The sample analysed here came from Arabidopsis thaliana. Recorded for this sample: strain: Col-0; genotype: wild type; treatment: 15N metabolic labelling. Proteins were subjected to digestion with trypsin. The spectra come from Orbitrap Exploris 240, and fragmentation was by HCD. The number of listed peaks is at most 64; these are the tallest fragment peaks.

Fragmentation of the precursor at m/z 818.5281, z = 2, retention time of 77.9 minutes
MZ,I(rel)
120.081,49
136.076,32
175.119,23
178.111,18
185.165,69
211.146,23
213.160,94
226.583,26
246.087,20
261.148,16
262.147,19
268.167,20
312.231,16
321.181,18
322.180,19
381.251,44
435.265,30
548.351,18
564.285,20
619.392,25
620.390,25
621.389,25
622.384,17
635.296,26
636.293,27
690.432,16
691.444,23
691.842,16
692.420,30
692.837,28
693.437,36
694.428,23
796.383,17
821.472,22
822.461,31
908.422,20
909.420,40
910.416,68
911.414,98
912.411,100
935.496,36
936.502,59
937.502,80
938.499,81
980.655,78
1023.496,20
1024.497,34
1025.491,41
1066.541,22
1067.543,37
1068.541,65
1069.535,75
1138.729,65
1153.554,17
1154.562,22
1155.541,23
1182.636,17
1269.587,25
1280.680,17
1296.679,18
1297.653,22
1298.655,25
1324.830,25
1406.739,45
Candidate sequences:
1. IVVSVGTPLGLGVAILK	fairly high, 90%
Modified residues: none | Elemental formula: C77H138N18O20 | Theoretical neutral mass: 1635.0335 Da | Precursor error: +5.0 ppm | Matched intensity: 19% | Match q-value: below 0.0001 | Protein: Uncharacterized protein PAM68-like (At5g52780, Q9LTD9) | Species: Arabidopsis thaliana
Explained peaks: a2 185.17 | b2 213.16 | b3 312.23 | b4-H2O 381.25 | y13(2+) 619.39 | y10 980.66 | y12 1138.73 | y14 1324.83